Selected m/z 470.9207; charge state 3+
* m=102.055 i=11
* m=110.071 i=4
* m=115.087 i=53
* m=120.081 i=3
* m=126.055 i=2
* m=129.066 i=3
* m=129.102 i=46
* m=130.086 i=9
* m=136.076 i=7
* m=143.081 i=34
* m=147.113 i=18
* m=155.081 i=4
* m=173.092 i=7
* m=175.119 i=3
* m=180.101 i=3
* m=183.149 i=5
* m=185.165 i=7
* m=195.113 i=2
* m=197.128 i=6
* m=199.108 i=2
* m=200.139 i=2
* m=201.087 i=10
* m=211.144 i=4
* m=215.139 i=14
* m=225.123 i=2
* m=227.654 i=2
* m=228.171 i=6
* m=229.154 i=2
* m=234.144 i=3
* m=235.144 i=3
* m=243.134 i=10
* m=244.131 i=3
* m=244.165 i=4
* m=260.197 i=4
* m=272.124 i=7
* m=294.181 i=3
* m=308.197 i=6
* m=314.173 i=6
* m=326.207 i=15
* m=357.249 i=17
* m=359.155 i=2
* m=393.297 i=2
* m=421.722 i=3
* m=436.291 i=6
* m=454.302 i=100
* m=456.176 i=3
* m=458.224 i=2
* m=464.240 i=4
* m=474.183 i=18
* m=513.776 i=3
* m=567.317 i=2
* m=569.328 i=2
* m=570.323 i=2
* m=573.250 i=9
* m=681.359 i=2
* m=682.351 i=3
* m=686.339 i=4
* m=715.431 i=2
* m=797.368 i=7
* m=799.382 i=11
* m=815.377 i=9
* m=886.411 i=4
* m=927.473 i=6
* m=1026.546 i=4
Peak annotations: 147.113: y1, 260.197: y2, 357.249: y3, 454.302: y4, 227.654: y4++, 569.328: y5, 799.382: y7, 927.473: y8, 464.240: y8++, 1026.546: y9, 513.776: y9++, 570.323: y10++, 143.081: b2, 272.124: b3, 129.102: y1-H2O, 130.086: y1-NH3, 436.291: y4-H2O, 115.087: a2, 244.131: a3, 173.092: internal AE-CO, 183.149: internal PI-CO, 195.113: internal PP, 201.087: internal AE, 211.144: internal PI, 215.139: internal EI-CO, 225.123: internal EI-H2O, 228.171: internal VK, 243.134: internal EI, 308.197: internal PPI, 314.173: internal AEI, 359.155: internal KDD, 458.224: internal VKDD, 474.183: internal KDDD, 102.055: immonium E
Possible sequences: {"AAEIVKDDDPPIK": 0.99}
Modified residues: none
Theoretical neutral mass: 1409.7402 Da
Precursor error: +0.0 ppm
Backbone bonds with an ion: 10 of 12
Neutral mass: 1409.740 Da

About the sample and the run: Sample: Drosophila melanogaster. The proteins had been digested by trypsin. Acquired on Q Exactive with HCD.